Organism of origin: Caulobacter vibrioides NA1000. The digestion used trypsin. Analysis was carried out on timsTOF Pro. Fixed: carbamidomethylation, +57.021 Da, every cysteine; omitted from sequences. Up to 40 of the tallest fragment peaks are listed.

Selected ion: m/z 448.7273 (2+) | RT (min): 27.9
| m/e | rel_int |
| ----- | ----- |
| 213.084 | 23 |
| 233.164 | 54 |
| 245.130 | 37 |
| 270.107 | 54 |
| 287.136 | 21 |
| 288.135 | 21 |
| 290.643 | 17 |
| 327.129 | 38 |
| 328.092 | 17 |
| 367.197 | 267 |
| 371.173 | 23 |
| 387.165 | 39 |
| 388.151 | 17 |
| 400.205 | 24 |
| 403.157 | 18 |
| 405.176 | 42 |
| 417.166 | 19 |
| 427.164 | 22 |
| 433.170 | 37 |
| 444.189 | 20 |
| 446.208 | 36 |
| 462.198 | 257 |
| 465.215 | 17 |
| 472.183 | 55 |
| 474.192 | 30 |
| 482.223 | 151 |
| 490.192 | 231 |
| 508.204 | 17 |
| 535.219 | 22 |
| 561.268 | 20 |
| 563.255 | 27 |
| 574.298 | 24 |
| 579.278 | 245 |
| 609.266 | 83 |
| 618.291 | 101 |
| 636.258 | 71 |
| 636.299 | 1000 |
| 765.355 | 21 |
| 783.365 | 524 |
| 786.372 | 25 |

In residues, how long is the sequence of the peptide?
A total of 8 residues.

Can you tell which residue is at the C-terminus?
K (lysine).

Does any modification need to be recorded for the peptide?
Nope.

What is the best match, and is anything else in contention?
LFGPDGYK
Confidence: high, 99%

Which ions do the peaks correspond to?
* 636.299 = y6+
* 783.365 = y7+
* 367.197 = y3+
* 579.278 = y5+
* 482.223 = y4+
* 618.291 = y6-H2O+
* 270.107 = int. GPD
* 233.164 = a2+
* 327.129 = int. GPDG
* 433.170 = int. PDGY
* 213.084 = int. PD
* 765.355 = y7-H2O+
* 561.268 = y5-H2O+

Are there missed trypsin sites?
No.

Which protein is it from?
Phosphoglucosamine mutase (glmM, B8GXK7), residues 115 to 122.